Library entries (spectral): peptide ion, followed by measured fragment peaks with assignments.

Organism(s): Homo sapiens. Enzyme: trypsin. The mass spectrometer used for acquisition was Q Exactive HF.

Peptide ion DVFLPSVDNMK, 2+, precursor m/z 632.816
productMz = 112.086; h = 488
productMz = 119.496; h = 421
productMz = 120.081; h = 10000; annotation = immonium F
productMz = 129.102; h = 1206; annotation = y1-18
productMz = 136.075; h = 636
productMz = 138.056; h = 452
productMz = 147.063; h = 426
productMz = 147.113; h = 757; annotation = y1
productMz = 157.097; h = 1101; annotation = internal PS-28
productMz = 159.092; h = 927
productMz = 159.113; h = 1421
productMz = 185.092; h = 869; annotation = internal PS
productMz = 186.124; h = 737
productMz = 187.108; h = 4714; annotation = a2
productMz = 189.087; h = 486
productMz = 195.321; h = 526
productMz = 205.101; h = 514
productMz = 214.119; h = 515
productMz = 215.103; h = 4365; annotation = b2
productMz = 217.098; h = 601
productMz = 227.384; h = 757
productMz = 230.079; h = 458; annotation = internal DN
productMz = 233.166; h = 807
productMz = 246.093; h = 452
productMz = 262.116; h = 2898
productMz = 286.142; h = 476
productMz = 316.169; h = 542
productMz = 317.149; h = 582
productMz = 362.172; h = 2246; annotation = b3
productMz = 392.198; h = 1072; annotation = y3
productMz = 395.693; h = 629; annotation = y7^2
productMz = 504.242; h = 1059
productMz = 507.223; h = 537; annotation = y4
productMz = 568.278; h = 857
productMz = 603.306; h = 640
productMz = 604.311; h = 735
productMz = 693.319; h = 692; annotation = y6
productMz = 718.343; h = 1578
productMz = 790.376; h = 4080; annotation = y7
productMz = 849.477; h = 692
productMz = 851.416; h = 974
productMz = 904.441; h = 1333
productMz = 905.424; h = 1798
productMz = 966.446; h = 1364
productMz = 980.515; h = 563
productMz = 1004.482; h = 603
productMz = 1051.548; h = 510
productMz = 1079.533; h = 608
Probability correct: 0.99

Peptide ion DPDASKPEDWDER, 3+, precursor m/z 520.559
productMz = 110.072; h = 1482
productMz = 114.790; h = 389
productMz = 120.081; h = 696
productMz = 125.071; h = 597
productMz = 129.102; h = 9577
productMz = 133.062; h = 470
productMz = 136.076; h = 851
productMz = 147.112; h = 736
productMz = 154.666; h = 376
productMz = 159.077; h = 821; annotation = internal AS
productMz = 159.092; h = 967; annotation = immonium W
productMz = 167.055; h = 773
productMz = 175.119; h = 2837; annotation = y1
productMz = 185.092; h = 4045; annotation = a2
productMz = 187.072; h = 575; annotation = internal DA
productMz = 199.053; h = 729
productMz = 213.086; h = 2270; annotation = b2
productMz = 216.134; h = 2746; annotation = internal SK
productMz = 219.114; h = 424
productMz = 227.103; h = 920; annotation = internal PE
productMz = 227.369; h = 614
productMz = 247.055; h = 426
productMz = 257.140; h = 1067
productMz = 284.128; h = 454
productMz = 285.133; h = 1764
productMz = 293.076; h = 491
productMz = 294.110; h = 490
productMz = 299.061; h = 1320
productMz = 300.061; h = 750
productMz = 304.161; h = 6884; annotation = y2
productMz = 328.115; h = 1205; annotation = b3
productMz = 338.163; h = 1015
productMz = 419.190; h = 1123; annotation = y3
productMz = 422.181; h = 638
productMz = 453.197; h = 785
productMz = 482.219; h = 1587; annotation = y12^3
productMz = 493.217; h = 1239
productMz = 537.750; h = 952; annotation = y8^2
productMz = 605.270; h = 1920; annotation = y4
productMz = 616.776; h = 787; annotation = y10^2
productMz = 629.285; h = 462
productMz = 643.234; h = 486; annotation = internal PEDWD
productMz = 720.299; h = 1388; annotation = y5
productMz = 849.336; h = 779; annotation = y6
productMz = 929.381; h = 734
productMz = 946.390; h = 10000; annotation = y7
productMz = 1060.689; h = 428
productMz = 1347.580; h = 1635; annotation = y11
Probability correct: 0.99